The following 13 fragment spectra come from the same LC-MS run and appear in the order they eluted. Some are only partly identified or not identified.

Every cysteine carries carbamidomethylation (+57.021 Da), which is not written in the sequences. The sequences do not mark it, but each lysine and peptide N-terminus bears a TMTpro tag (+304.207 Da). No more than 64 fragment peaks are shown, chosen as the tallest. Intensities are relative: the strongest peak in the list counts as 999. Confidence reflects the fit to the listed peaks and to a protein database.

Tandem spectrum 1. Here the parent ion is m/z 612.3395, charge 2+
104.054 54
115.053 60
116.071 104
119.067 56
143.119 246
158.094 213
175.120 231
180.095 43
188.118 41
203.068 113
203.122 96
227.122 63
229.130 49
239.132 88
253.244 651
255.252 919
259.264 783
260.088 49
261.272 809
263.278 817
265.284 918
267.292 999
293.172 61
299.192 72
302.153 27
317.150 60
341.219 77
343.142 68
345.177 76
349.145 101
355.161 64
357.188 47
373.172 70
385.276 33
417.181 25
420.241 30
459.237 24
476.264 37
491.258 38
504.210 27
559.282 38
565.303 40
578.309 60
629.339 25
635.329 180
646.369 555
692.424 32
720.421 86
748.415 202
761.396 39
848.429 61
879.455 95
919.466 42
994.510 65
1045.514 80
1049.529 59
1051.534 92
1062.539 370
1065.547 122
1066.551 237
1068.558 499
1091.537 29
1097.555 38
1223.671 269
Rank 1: ASDGIMVAR, 0.99
Precursor mass error: -1.6 ppm
Fragment assignments:
104.054 54 immonium M
115.053 60 n/a
116.071 104 n/a
119.067 56 n/a
143.119 246 n/a
158.094 213 y1-NH3
175.120 231 y1
180.095 43 n/a
188.118 41 n/a
203.068 113 n/a
203.122 96 n/a
227.122 63 n/a
229.130 49 y2-NH3
239.132 88 n/a
253.244 651 n/a
255.252 919 n/a
259.264 783 n/a
260.088 49 n/a
261.272 809 n/a
263.278 817 n/a
265.284 918 n/a
267.292 999 n/a
293.172 61 n/a
299.192 72 n/a
302.153 27 n/a
317.150 60 n/a
341.219 77 n/a
343.142 68 n/a
345.177 76 n/a
349.145 101 n/a
355.161 64 n/a
357.188 47 n/a
373.172 70 n/a
385.276 33 n/a
417.181 25 n/a
420.241 30 n/a
459.237 24 y4-NH3
476.264 37 y4
491.258 38 n/a
504.210 27 n/a
559.282 38 n/a
565.303 40 n/a
578.309 60 b3
629.339 25 y6-NH3
635.329 180 b4
646.369 555 y6
692.424 32 n/a
720.421 86 a5
748.415 202 b5
761.396 39 y7
848.429 61 y8
879.455 95 b6
919.466 42 n/a
994.510 65 n/a
1045.514 80 n/a
1049.529 59 n/a
1051.534 92 n/a
1062.539 370 n/a
1065.547 122 n/a
1066.551 237 n/a
1068.558 499 n/a
1091.537 29 n/a
1097.555 38 n/a
1223.671 269 parent

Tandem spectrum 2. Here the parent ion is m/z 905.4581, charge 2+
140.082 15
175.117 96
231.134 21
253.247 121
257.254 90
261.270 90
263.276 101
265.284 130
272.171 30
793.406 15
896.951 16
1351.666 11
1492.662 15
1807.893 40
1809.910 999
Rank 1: NMSGVSSSNGVVDPR, 0.60
Fragment assignments:
140.082 15 n/a
175.117 96 y1
231.134 21 n/a
253.247 121 n/a
257.254 90 n/a
261.270 90 n/a
263.276 101 n/a
265.284 130 n/a
272.171 30 y2
793.406 15 b5
896.951 16 parent-NH3++
1351.666 11 n/a
1492.662 15 n/a
1807.893 40 n/a
1809.910 999 parent

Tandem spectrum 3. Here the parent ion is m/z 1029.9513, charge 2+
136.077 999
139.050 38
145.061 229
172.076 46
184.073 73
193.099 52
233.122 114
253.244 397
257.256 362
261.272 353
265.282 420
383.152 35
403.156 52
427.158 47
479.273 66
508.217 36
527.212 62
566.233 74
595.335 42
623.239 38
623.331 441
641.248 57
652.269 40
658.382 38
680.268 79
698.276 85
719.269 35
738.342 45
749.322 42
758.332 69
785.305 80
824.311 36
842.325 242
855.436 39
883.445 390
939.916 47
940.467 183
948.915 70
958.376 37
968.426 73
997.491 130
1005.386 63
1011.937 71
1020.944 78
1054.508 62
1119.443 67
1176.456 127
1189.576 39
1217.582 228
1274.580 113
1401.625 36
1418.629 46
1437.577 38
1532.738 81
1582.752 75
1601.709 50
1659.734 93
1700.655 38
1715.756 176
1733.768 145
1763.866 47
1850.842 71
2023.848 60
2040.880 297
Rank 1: SSGSPYGGGYGSGGGSGGYGS, 0.99
Precursor mass error: -0.3 ppm
Taxon: Cricetulus griseus
Fragment assignments:
136.077 999 immonium Y
139.050 38 n/a
145.061 229 y2-H2O
172.076 46 n/a
184.073 73 n/a
193.099 52 n/a
233.122 114 n/a
253.244 397 n/a
257.256 362 n/a
261.272 353 n/a
265.282 420 n/a
383.152 35 y4
403.156 52 n/a
427.158 47 n/a
479.273 66 b2
508.217 36 n/a
527.212 62 y6
566.233 74 n/a
595.335 42 a4
623.239 38 y8-H2O
623.331 441 b4
641.248 57 y8
652.269 40 n/a
658.382 38 n/a
680.268 79 y9-H2O
698.276 85 y9
719.269 35 n/a
738.342 45 n/a
749.322 42 n/a
758.332 69 n/a
785.305 80 y10
824.311 36 y11-H2O
842.325 242 y11
855.436 39 n/a
883.445 390 b6
939.916 47 n/a
940.467 183 b7
948.915 70 n/a
958.376 37 n/a
968.426 73 n/a
997.491 130 b8
1005.386 63 y12
1011.937 71 n/a
1020.944 78 parent-H2O++
1054.508 62 b9
1119.443 67 y14
1176.456 127 y15
1189.576 39 a10
1217.582 228 b10
1274.580 113 b11
1401.625 36 n/a
1418.629 46 b13
1437.577 38 n/a
1532.738 81 n/a
1582.752 75 n/a
1601.709 50 b16-H2O
1659.734 93 n/a
1700.655 38 n/a
1715.756 176 b18-H2O
1733.768 145 b18
1763.866 47 n/a
1850.842 71 n/a
2023.848 60 n/a
2040.880 297 n/a

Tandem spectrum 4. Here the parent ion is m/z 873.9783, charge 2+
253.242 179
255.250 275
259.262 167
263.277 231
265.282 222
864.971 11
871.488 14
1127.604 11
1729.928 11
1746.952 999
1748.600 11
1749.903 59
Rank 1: SVEQQADSFK, 0.60
Fragment assignments:
253.242 179 n/a
255.250 275 n/a
259.262 167 n/a
263.277 231 n/a
265.282 222 n/a
864.971 11 parent-H2O++
871.488 14 y5
1127.604 11 y7
1729.928 11 n/a
1746.952 999 parent
1748.600 11 n/a
1749.903 59 n/a

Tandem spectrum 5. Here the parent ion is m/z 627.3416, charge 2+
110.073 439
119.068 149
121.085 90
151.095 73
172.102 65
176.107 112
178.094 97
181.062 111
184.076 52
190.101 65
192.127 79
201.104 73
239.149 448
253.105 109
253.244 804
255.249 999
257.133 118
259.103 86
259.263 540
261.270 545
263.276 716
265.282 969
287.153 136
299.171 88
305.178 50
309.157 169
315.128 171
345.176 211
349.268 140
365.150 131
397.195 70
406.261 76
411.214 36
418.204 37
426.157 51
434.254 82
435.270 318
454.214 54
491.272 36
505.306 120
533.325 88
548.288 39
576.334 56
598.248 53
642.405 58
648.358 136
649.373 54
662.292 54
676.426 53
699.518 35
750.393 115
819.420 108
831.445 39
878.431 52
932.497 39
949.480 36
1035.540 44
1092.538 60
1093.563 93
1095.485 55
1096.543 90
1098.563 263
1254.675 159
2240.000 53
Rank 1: AEAQDLFR, 0.30
Fragment assignments:
110.073 439 n/a
119.068 149 n/a
121.085 90 n/a
151.095 73 n/a
172.102 65 n/a
176.107 112 n/a
178.094 97 n/a
181.062 111 n/a
184.076 52 n/a
190.101 65 n/a
192.127 79 n/a
201.104 73 n/a
239.149 448 n/a
253.105 109 n/a
253.244 804 n/a
255.249 999 n/a
257.133 118 n/a
259.103 86 n/a
259.263 540 n/a
261.270 545 n/a
263.276 716 n/a
265.282 969 n/a
287.153 136 n/a
299.171 88 n/a
305.178 50 n/a
309.157 169 n/a
315.128 171 n/a
345.176 211 n/a
349.268 140 n/a
365.150 131 n/a
397.195 70 n/a
406.261 76 n/a
411.214 36 n/a
418.204 37 n/a
426.157 51 n/a
434.254 82 n/a
435.270 318 y3
454.214 54 n/a
491.272 36 n/a
505.306 120 n/a
533.325 88 n/a
548.288 39 n/a
576.334 56 b3
598.248 53 n/a
642.405 58 n/a
648.358 136 n/a
649.373 54 n/a
662.292 54 n/a
676.426 53 n/a
699.518 35 n/a
750.393 115 n/a
819.420 108 b5
831.445 39 n/a
878.431 52 y7
932.497 39 b6
949.480 36 n/a
1035.540 44 n/a
1092.538 60 n/a
1093.563 93 n/a
1095.485 55 n/a
1096.543 90 n/a
1098.563 263 n/a
1254.675 159 n/a
2240.000 53 n/a

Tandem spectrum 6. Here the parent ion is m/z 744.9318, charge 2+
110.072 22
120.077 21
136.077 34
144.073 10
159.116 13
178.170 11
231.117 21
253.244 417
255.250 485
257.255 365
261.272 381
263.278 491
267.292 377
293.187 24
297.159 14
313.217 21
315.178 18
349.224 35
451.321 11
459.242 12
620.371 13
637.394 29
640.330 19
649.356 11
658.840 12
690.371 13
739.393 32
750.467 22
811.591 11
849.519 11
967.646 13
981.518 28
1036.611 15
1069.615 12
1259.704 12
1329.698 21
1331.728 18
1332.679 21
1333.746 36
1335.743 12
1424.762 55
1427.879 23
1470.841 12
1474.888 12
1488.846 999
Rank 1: DGYVLEGK, 0.80
Fragment assignments:
110.072 22 n/a
120.077 21 n/a
136.077 34 immonium Y
144.073 10 n/a
159.116 13 n/a
178.170 11 n/a
231.117 21 n/a
253.244 417 n/a
255.250 485 n/a
257.255 365 n/a
261.272 381 n/a
263.278 491 n/a
267.292 377 n/a
293.187 24 n/a
297.159 14 n/a
313.217 21 n/a
315.178 18 n/a
349.224 35 n/a
451.321 11 y1
459.242 12 n/a
620.371 13 n/a
637.394 29 y3
640.330 19 b3
649.356 11 n/a
658.840 12 n/a
690.371 13 n/a
739.393 32 b4
750.467 22 y4
811.591 11 n/a
849.519 11 n/a
967.646 13 n/a
981.518 28 b6
1036.611 15 n/a
1069.615 12 y7
1259.704 12 n/a
1329.698 21 n/a
1331.728 18 n/a
1332.679 21 n/a
1333.746 36 n/a
1335.743 12 n/a
1424.762 55 n/a
1427.879 23 n/a
1470.841 12 n/a
1474.888 12 n/a
1488.846 999 parent

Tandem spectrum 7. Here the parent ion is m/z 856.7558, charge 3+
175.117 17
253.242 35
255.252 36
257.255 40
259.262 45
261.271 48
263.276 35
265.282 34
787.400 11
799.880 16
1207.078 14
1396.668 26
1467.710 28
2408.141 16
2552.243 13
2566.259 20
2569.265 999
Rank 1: ADRDESSPYAAM(ox)LAAQDVAQ(-nh3)R, 0.15; or ADRDESSPYAAM(ox)LAAQ(-nh3)DVAQR, 0.15
Same sequence; the site is what is uncertain.
Fragment assignments, taking the likeliest candidate:
175.117 17 y1
253.242 35 n/a
255.252 36 n/a
257.255 40 n/a
259.262 45 n/a
261.271 48 n/a
263.276 35 n/a
265.282 34 n/a
787.400 11 n/a
799.880 16 n/a
1207.078 14 n/a
1396.668 26 b10
1467.710 28 b11
2408.141 16 n/a
2552.243 13 n/a
2566.259 20 n/a
2569.265 999 n/a

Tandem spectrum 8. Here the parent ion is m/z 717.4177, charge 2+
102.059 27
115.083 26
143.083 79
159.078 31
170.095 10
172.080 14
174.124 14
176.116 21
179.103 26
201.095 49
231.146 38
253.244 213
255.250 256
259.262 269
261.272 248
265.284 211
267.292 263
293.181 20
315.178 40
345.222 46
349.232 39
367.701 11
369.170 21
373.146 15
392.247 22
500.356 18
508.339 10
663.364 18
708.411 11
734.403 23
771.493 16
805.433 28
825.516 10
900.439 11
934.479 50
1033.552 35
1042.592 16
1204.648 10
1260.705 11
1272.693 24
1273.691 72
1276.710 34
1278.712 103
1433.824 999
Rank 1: SAAEAAEVILR, 0.85
Precursor mass error: -0.1 ppm
Taxon: Cricetulus griseus
Fragment assignments:
102.059 27 n/a
115.083 26 n/a
143.083 79 n/a
159.078 31 n/a
170.095 10 n/a
172.080 14 n/a
174.124 14 n/a
176.116 21 n/a
179.103 26 n/a
201.095 49 n/a
231.146 38 n/a
253.244 213 n/a
255.250 256 n/a
259.262 269 n/a
261.272 248 n/a
265.284 211 n/a
267.292 263 n/a
293.181 20 n/a
315.178 40 n/a
345.222 46 n/a
349.232 39 n/a
367.701 11 n/a
369.170 21 n/a
373.146 15 n/a
392.247 22 b1
500.356 18 y4
508.339 10 n/a
663.364 18 b4
708.411 11 parent-H2O++
734.403 23 b5
771.493 16 n/a
805.433 28 b6
825.516 10 n/a
900.439 11 n/a
934.479 50 b7
1033.552 35 b8
1042.592 16 y10
1204.648 10 n/a
1260.705 11 n/a
1272.693 24 n/a
1273.691 72 n/a
1276.710 34 n/a
1278.712 103 n/a
1433.824 999 parent

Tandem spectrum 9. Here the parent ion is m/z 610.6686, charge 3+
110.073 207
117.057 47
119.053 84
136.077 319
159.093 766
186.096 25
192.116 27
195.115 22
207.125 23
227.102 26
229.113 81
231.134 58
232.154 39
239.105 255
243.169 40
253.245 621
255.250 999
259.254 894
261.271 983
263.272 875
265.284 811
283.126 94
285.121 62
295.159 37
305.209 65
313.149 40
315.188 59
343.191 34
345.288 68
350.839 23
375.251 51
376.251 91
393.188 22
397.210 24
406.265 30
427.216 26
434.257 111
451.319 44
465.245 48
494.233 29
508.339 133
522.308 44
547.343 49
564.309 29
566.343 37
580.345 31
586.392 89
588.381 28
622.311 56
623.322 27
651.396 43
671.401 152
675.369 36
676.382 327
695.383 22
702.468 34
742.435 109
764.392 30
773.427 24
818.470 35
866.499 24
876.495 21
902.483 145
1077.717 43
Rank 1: EIEPEWAYGK, 0.98
Precursor mass error: -0.9 ppm
Taxon: Cricetulus griseus
Fragment assignments:
110.073 207 n/a
117.057 47 n/a
119.053 84 n/a
136.077 319 immonium Y
159.093 766 immonium W
186.096 25 n/a
192.116 27 n/a
195.115 22 n/a
207.125 23 n/a
227.102 26 n/a
229.113 81 n/a
231.134 58 n/a
232.154 39 n/a
239.105 255 n/a
243.169 40 n/a
253.245 621 n/a
255.250 999 n/a
259.254 894 n/a
261.271 983 n/a
263.272 875 n/a
265.284 811 n/a
283.126 94 n/a
285.121 62 n/a
295.159 37 n/a
305.209 65 n/a
313.149 40 n/a
315.188 59 n/a
343.191 34 n/a
345.288 68 n/a
350.839 23 n/a
375.251 51 n/a
376.251 91 n/a
393.188 22 n/a
397.210 24 n/a
406.265 30 a1
427.216 26 n/a
434.257 111 b1
451.319 44 y1
465.245 48 n/a
494.233 29 n/a
508.339 133 y2
522.308 44 n/a
547.343 49 b2
564.309 29 n/a
566.343 37 n/a
580.345 31 n/a
586.392 89 n/a
588.381 28 n/a
622.311 56 n/a
623.322 27 n/a
651.396 43 n/a
671.401 152 y3
675.369 36 n/a
676.382 327 b3
695.383 22 n/a
702.468 34 n/a
742.435 109 y4
764.392 30 n/a
773.427 24 b4
818.470 35 n/a
866.499 24 n/a
876.495 21 n/a
902.483 145 b5
1077.717 43 n/a

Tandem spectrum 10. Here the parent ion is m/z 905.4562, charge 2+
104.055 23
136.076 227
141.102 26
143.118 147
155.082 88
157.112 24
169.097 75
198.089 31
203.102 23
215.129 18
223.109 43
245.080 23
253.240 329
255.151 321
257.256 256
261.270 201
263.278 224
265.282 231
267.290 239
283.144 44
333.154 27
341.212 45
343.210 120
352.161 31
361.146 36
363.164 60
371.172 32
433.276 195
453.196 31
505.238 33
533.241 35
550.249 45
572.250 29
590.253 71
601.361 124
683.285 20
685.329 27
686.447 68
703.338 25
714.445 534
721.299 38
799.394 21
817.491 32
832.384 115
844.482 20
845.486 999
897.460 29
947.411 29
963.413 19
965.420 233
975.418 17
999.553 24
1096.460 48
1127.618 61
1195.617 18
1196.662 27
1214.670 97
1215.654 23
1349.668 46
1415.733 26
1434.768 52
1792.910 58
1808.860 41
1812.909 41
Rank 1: QPAIMPGQSYGLED, 0.99
Precursor mass error: +2.2 ppm
Fragment assignments:
104.055 23 n/a
136.076 227 immonium Y
141.102 26 internal PA-CO
143.118 147 n/a
155.082 88 internal PG
157.112 24 n/a
169.097 75 internal PA
198.089 31 n/a
203.102 23 n/a
215.129 18 n/a
223.109 43 n/a
245.080 23 n/a
253.240 329 n/a
255.151 321 n/a
257.256 256 n/a
261.270 201 n/a
263.278 224 n/a
265.282 231 n/a
267.290 239 n/a
283.144 44 n/a
333.154 27 n/a
341.212 45 n/a
343.210 120 n/a
352.161 31 n/a
361.146 36 n/a
363.164 60 n/a
371.172 32 n/a
433.276 195 b1
453.196 31 n/a
505.238 33 n/a
533.241 35 n/a
550.249 45 n/a
572.250 29 n/a
590.253 71 internal PGQSYG
601.361 124 b3
683.285 20 y6
685.329 27 n/a
686.447 68 a4
703.338 25 n/a
714.445 534 b4
721.299 38 n/a
799.394 21 n/a
817.491 32 a5
832.384 115 n/a
844.482 20 n/a
845.486 999 b5
897.460 29 n/a
947.411 29 y9-H2O
963.413 19 n/a
965.420 233 y9
975.418 17 n/a
999.553 24 b7
1096.460 48 y10
1127.618 61 b8
1195.617 18 n/a
1196.662 27 n/a
1214.670 97 n/a
1215.654 23 n/a
1349.668 46 n/a
1415.733 26 n/a
1434.768 52 n/a
1792.910 58 n/a
1808.860 41 n/a
1812.909 41 n/a

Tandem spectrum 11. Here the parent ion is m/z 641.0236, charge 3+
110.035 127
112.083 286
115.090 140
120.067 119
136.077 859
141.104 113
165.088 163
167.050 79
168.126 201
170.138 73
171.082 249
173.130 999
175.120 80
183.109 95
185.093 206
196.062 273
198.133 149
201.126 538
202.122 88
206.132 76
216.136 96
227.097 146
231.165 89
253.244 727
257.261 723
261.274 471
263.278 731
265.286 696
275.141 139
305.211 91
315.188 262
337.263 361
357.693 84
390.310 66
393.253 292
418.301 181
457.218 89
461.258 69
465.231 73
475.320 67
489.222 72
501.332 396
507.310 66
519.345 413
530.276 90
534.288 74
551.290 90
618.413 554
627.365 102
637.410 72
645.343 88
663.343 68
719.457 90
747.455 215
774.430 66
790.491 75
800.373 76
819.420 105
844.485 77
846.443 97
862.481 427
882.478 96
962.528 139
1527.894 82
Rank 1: LTVEDPVTVEYIT(-h2o)R, 0.55; or LTVEDPVTVE(-h2o)YITR, 0.20; or LTVEDPVT(-h2o)VEYITR, 0.10
Same sequence; the site is what is uncertain.
Fragment assignments, taking the likeliest candidate:
110.035 127 n/a
112.083 286 n/a
115.090 140 n/a
120.067 119 n/a
136.077 859 immonium Y
141.104 113 n/a
165.088 163 n/a
167.050 79 n/a
168.126 201 n/a
170.138 73 n/a
171.082 249 n/a
173.130 999 n/a
175.120 80 y1
183.109 95 n/a
185.093 206 n/a
196.062 273 n/a
198.133 149 n/a
201.126 538 n/a
202.122 88 n/a
206.132 76 n/a
216.136 96 n/a
227.097 146 n/a
231.165 89 n/a
253.244 727 n/a
257.261 723 n/a
261.274 471 n/a
263.278 731 n/a
265.286 696 n/a
275.141 139 n/a
305.211 91 intact tag
315.188 262 n/a
337.263 361 n/a
357.693 84 n/a
390.310 66 n/a
393.253 292 n/a
418.301 181 b1
457.218 89 n/a
461.258 69 n/a
465.231 73 n/a
475.320 67 n/a
489.222 72 n/a
501.332 396 b2-H2O
507.310 66 n/a
519.345 413 b2
530.276 90 n/a
534.288 74 n/a
551.290 90 n/a
618.413 554 b3
627.365 102 n/a
637.410 72 n/a
645.343 88 n/a
663.343 68 y5
719.457 90 a4
747.455 215 b4
774.430 66 n/a
790.491 75 n/a
800.373 76 n/a
819.420 105 n/a
844.485 77 n/a
846.443 97 n/a
862.481 427 b5
882.478 96 n/a
962.528 139 y8
1527.894 82 n/a

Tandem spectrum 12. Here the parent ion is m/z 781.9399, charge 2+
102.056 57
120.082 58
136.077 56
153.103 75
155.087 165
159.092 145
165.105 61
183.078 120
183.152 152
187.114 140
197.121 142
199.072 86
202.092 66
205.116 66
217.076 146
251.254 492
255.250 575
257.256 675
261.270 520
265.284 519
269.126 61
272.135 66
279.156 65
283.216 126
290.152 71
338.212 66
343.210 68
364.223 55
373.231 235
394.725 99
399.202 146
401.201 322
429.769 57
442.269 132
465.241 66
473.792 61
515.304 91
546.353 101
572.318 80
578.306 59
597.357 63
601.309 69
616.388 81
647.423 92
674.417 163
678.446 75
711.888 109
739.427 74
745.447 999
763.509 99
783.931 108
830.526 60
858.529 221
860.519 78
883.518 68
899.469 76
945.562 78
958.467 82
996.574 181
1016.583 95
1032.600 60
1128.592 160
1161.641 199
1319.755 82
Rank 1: QLQALSSELAQA, 0.98
Precursor mass error: +1.0 ppm
Fragment assignments:
102.056 57 n/a
120.082 58 n/a
136.077 56 n/a
153.103 75 n/a
155.087 165 n/a
159.092 145 n/a
165.105 61 n/a
183.078 120 n/a
183.152 152 n/a
187.114 140 n/a
197.121 142 n/a
199.072 86 n/a
202.092 66 n/a
205.116 66 n/a
217.076 146 n/a
251.254 492 n/a
255.250 575 n/a
257.256 675 n/a
261.270 520 n/a
265.284 519 n/a
269.126 61 n/a
272.135 66 n/a
279.156 65 n/a
283.216 126 n/a
290.152 71 n/a
338.212 66 n/a
343.210 68 n/a
364.223 55 n/a
373.231 235 n/a
394.725 99 n/a
399.202 146 n/a
401.201 322 n/a
429.769 57 n/a
442.269 132 n/a
465.241 66 n/a
473.792 61 n/a
515.304 91 n/a
546.353 101 b2
572.318 80 n/a
578.306 59 n/a
597.357 63 n/a
601.309 69 n/a
616.388 81 n/a
647.423 92 n/a
674.417 163 b3
678.446 75 n/a
711.888 109 n/a
739.427 74 n/a
745.447 999 b4
763.509 99 n/a
783.931 108 n/a
830.526 60 n/a
858.529 221 b5
860.519 78 n/a
883.518 68 n/a
899.469 76 n/a
945.562 78 b6
958.467 82 n/a
996.574 181 n/a
1016.583 95 n/a
1032.600 60 b7
1128.592 160 n/a
1161.641 199 b8
1319.755 82 n/a

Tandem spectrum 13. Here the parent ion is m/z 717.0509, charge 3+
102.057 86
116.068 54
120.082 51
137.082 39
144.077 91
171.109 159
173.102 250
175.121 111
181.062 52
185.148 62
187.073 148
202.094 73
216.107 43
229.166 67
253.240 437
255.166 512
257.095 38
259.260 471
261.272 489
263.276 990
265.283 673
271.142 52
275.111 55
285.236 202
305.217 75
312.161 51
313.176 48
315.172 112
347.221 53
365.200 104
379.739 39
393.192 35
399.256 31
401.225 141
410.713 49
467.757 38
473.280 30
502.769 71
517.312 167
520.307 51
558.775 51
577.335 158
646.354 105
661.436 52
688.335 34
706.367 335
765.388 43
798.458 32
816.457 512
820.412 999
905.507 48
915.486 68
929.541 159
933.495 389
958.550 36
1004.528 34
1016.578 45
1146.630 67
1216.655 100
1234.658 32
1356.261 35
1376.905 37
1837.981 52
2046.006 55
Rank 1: TNGENIAESLVAEGLATR, 0.99
Precursor mass error: -1.8 ppm
Fragment assignments:
102.057 86 n/a
116.068 54 n/a
120.082 51 n/a
137.082 39 n/a
144.077 91 n/a
171.109 159 n/a
173.102 250 n/a
175.121 111 y1
181.062 52 n/a
185.148 62 n/a
187.073 148 n/a
202.094 73 n/a
216.107 43 n/a
229.166 67 n/a
253.240 437 n/a
255.166 512 n/a
257.095 38 n/a
259.260 471 n/a
261.272 489 n/a
263.276 990 n/a
265.283 673 n/a
271.142 52 n/a
275.111 55 n/a
285.236 202 n/a
305.217 75 intact tag
312.161 51 n/a
313.176 48 n/a
315.172 112 y6-NH3++
347.221 53 n/a
365.200 104 n/a
379.739 39 n/a
393.192 35 n/a
399.256 31 n/a
401.225 141 n/a
410.713 49 n/a
467.757 38 n/a
473.280 30 n/a
502.769 71 n/a
517.312 167 y5
520.307 51 b2
558.775 51 n/a
577.335 158 b3
646.354 105 y6
661.436 52 n/a
688.335 34 n/a
706.367 335 b4
765.388 43 n/a
798.458 32 y8-H2O
816.457 512 y8
820.412 999 b5
905.507 48 a6
915.486 68 b6-H2O
929.541 159 y9
933.495 389 b6
958.550 36 n/a
1004.528 34 b7
1016.578 45 y10
1146.630 67 n/a
1216.655 100 y12
1234.658 32 n/a
1356.261 35 n/a
1376.905 37 n/a
1837.981 52 n/a
2046.006 55 n/a

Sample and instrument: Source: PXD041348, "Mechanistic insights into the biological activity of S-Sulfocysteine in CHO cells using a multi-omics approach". Sample source (organism): Cricetulus griseus. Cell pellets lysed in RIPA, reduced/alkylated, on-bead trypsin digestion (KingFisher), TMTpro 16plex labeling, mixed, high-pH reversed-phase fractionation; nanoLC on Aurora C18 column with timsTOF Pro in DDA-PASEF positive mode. Experimental condition: run type: fraction series; strain: CHO-K1 GS; material: cells; extract: tryptic peptides, high pH reversed-phase fraction; fraction: fraction 2. Protein cleavage by trypsin. The spectra were recorded on timsTOF Pro.